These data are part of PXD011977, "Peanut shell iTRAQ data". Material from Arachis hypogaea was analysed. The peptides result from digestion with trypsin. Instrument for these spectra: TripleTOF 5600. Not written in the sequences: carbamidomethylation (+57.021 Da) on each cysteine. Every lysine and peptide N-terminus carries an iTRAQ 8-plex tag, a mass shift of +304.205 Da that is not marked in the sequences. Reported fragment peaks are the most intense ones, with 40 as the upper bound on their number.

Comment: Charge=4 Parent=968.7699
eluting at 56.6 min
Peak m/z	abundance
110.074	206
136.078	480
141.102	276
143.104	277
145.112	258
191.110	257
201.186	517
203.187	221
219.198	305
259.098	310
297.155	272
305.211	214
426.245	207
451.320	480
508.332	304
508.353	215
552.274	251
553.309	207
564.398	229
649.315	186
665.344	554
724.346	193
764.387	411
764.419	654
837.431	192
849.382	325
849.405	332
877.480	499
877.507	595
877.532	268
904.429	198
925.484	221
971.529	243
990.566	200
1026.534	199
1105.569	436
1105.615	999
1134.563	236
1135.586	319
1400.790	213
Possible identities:
1. SGTDVLLDLLSVGSPAQSSSSTVDILTSNTNGK	0.60
Assignments: [(297.155, "PAQ internal"), (451.320, "y(1)"), (508.332, "y(2)"), (665.344, "b(4)"), (764.419, "b(5)"), (877.507, "b(6)"), (990.566, "b(7)"), (1105.615, "b(8)"), (1400.790, "b(11)-H2O")]